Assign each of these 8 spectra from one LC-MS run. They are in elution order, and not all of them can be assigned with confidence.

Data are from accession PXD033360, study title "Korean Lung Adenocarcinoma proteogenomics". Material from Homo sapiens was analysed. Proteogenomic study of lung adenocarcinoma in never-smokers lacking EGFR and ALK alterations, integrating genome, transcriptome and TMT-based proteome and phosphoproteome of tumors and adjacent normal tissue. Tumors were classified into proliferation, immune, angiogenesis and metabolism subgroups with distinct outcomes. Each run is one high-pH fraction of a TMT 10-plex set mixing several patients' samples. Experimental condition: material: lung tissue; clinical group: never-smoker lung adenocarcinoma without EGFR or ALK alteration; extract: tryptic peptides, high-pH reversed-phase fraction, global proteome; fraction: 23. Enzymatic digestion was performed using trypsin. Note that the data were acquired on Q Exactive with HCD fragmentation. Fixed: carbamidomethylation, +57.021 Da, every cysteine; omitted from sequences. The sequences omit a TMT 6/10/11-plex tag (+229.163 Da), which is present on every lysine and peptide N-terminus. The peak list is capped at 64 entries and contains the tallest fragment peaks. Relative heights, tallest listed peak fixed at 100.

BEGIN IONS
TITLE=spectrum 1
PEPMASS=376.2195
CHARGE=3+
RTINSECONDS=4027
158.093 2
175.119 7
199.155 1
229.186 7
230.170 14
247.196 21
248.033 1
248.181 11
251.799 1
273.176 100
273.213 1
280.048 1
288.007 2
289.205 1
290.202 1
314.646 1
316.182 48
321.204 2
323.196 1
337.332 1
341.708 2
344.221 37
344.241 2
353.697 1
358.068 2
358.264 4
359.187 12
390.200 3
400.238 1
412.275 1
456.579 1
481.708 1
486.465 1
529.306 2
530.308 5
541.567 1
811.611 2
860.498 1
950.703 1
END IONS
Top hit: no confident match

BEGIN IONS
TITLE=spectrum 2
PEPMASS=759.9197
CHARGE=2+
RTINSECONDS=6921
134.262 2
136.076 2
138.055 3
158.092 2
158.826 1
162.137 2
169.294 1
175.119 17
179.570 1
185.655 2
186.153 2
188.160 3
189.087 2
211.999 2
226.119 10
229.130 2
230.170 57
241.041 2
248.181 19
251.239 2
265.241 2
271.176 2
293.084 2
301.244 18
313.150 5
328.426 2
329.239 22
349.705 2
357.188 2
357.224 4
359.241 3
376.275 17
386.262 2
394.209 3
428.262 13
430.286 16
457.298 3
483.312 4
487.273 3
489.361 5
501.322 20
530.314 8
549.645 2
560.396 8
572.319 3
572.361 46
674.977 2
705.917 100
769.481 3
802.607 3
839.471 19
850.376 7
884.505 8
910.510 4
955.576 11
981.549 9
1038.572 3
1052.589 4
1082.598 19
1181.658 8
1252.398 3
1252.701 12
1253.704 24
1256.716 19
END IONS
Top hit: not identified

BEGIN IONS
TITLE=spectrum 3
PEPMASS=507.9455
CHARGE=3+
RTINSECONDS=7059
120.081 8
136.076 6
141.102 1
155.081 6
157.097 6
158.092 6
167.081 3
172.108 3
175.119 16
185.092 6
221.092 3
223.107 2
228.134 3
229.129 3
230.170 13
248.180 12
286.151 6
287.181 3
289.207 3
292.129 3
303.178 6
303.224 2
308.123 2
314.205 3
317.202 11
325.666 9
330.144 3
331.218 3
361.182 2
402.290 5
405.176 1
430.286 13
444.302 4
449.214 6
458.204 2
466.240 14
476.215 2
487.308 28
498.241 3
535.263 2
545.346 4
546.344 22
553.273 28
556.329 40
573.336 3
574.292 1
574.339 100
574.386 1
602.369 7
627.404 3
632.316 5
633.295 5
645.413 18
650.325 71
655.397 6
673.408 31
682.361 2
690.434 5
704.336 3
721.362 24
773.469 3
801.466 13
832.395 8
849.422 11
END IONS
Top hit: unidentified

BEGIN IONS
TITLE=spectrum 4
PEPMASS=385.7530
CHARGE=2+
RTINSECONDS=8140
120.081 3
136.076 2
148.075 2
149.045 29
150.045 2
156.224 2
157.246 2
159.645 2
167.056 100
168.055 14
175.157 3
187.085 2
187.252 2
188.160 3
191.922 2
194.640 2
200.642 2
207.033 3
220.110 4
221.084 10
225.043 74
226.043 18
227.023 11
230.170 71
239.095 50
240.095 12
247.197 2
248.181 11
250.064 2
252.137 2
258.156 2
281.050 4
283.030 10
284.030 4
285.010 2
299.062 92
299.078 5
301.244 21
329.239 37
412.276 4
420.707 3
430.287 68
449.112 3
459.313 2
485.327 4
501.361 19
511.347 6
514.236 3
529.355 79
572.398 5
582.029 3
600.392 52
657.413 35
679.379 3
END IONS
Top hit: no reliable match

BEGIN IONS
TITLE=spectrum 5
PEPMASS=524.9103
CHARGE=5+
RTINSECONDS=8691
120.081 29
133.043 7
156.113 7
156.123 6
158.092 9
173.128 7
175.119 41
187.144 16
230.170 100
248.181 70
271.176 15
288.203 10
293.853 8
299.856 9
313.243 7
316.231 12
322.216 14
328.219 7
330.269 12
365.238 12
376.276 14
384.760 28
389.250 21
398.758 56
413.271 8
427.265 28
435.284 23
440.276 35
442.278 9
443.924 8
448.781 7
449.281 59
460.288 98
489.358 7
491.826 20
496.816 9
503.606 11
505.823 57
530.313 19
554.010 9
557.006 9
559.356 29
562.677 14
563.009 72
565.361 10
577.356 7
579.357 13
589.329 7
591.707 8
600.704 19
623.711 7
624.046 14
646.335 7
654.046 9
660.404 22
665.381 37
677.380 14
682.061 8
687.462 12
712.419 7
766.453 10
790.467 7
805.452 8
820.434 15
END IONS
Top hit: unassigned

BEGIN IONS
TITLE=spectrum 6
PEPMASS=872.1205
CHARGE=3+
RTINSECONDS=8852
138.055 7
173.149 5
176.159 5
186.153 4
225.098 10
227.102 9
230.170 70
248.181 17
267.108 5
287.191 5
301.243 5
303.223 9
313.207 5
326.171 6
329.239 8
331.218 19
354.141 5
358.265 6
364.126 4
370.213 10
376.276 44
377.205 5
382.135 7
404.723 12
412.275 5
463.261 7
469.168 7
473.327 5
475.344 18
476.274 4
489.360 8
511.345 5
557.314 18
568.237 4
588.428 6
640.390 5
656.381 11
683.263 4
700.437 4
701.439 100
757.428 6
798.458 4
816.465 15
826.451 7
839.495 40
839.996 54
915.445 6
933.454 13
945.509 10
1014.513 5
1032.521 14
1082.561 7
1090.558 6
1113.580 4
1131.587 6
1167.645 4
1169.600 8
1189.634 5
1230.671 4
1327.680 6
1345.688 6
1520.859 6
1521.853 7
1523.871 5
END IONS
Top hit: unknown

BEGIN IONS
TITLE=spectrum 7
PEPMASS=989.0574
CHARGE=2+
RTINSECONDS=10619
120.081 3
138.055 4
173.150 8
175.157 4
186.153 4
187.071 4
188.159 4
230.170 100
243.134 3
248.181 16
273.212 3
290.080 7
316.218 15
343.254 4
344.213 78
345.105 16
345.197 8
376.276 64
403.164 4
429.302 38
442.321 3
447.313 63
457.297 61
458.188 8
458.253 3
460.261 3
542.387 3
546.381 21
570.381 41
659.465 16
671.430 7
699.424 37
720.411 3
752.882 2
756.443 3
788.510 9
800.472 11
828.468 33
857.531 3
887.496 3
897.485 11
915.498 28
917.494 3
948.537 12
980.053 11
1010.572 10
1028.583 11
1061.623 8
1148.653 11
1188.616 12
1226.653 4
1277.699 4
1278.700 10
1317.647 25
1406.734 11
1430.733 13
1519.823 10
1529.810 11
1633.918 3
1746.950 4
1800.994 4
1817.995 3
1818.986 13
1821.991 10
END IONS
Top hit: no reliable match

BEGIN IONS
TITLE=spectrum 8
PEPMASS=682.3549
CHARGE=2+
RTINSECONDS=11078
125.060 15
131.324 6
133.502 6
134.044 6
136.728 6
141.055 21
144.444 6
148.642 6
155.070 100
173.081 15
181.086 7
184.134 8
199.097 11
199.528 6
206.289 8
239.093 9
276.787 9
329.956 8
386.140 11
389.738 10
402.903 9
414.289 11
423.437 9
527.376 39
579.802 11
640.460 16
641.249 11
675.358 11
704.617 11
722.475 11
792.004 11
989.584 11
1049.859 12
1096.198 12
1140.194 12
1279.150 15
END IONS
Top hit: unidentified